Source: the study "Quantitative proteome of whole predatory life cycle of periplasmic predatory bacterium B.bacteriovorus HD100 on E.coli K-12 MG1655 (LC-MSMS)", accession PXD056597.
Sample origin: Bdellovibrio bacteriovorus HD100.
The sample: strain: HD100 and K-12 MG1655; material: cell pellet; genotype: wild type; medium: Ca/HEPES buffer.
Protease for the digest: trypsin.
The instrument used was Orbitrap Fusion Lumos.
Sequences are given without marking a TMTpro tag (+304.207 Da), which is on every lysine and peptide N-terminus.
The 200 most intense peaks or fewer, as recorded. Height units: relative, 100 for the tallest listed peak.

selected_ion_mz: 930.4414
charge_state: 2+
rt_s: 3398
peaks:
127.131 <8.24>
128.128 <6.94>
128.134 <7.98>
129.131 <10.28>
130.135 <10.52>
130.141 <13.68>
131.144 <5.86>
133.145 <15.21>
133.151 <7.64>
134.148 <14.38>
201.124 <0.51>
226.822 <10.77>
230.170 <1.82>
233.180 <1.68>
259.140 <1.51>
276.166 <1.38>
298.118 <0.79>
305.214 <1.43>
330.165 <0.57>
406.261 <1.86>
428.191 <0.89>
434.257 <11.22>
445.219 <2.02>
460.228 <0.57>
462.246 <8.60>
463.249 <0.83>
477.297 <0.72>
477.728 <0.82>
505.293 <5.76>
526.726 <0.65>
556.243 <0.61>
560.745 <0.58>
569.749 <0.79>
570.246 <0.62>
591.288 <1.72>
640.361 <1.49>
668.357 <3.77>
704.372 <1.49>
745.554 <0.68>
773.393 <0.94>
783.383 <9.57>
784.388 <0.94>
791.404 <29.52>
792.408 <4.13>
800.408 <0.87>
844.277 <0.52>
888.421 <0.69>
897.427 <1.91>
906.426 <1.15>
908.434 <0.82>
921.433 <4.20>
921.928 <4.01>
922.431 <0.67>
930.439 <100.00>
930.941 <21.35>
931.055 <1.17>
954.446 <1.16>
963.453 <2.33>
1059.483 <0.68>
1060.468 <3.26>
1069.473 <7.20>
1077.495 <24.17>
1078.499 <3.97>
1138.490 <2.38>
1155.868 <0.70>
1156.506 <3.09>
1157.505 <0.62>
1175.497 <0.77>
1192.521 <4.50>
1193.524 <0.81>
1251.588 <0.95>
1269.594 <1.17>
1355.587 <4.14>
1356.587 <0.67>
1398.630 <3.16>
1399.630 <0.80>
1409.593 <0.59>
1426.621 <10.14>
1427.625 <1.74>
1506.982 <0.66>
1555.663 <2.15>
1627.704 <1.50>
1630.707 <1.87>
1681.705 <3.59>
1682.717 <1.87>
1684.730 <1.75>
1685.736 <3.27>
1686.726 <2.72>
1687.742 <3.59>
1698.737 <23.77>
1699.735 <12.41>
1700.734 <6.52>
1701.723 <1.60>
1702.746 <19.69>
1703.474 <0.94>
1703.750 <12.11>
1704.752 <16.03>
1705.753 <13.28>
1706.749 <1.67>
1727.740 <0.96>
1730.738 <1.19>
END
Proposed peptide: EAYDNGDSIEWTR
Conf.: high, 99%
Modifications: only the fixed ones; Elemental formula: C74[13C]7H119N19[15N]2O29; Mass error: +1.3 ppm; Matched intensity: 72%; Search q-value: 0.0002; From protein: Cytochrome c3 (Bd1607, Q6MMM0); Protein positions: 103-115; Species: Bdellovibrio bacteriovorus
Matched peaks:
reporter: 127.131
reporter: 128.128
reporter: 128.134
reporter: 129.131
reporter: 130.135
reporter: 130.141
reporter: 131.144
reporter: 133.145
reporter: 133.151
reporter: 134.148
int SI: 201.124
y(2)-NH3: 259.140
y(2): 276.166
tag ion: 305.214
int SIE: 330.165
a(1): 406.261
b(1): 434.257
y(3)-NH3: 445.219
y(3): 462.246
y(3) 13C: 463.249
a(2): 477.297
b(2): 505.293
y(4): 591.288
a(3): 640.361
b(3): 668.357
y(5): 704.372
y(6)-H2O: 773.393
b(4): 783.383
b(4) 13C: 784.388
y(6): 791.404
y(6) 13C: 792.408
y(7)-H2O: 888.421
b(5): 897.427
y(7): 906.426
parent-H2O++: 921.433
parent-H2O++ 13C: 921.928
parent-H2O++ 13C2: 922.431
parent++: 930.439
parent++ 13C: 930.941
b(6): 954.446
y(8): 963.453
y(9)-H2O: 1059.483
y(9)-NH3: 1060.468
b(7): 1069.473
y(9): 1077.495
y(9) 13C: 1078.499
b(8)-H2O: 1138.490
b(8): 1156.506
b(8) 13C: 1157.505
y(10)-NH3: 1175.497
y(10): 1192.521
y(10) 13C: 1193.524
b(9)-H2O: 1251.588
b(9): 1269.594
y(11): 1355.587
y(11) 13C: 1356.587
b(10): 1398.630
b(10) 13C: 1399.630
y(12)-NH3: 1409.593
y(12): 1426.621
y(12) 13C: 1427.625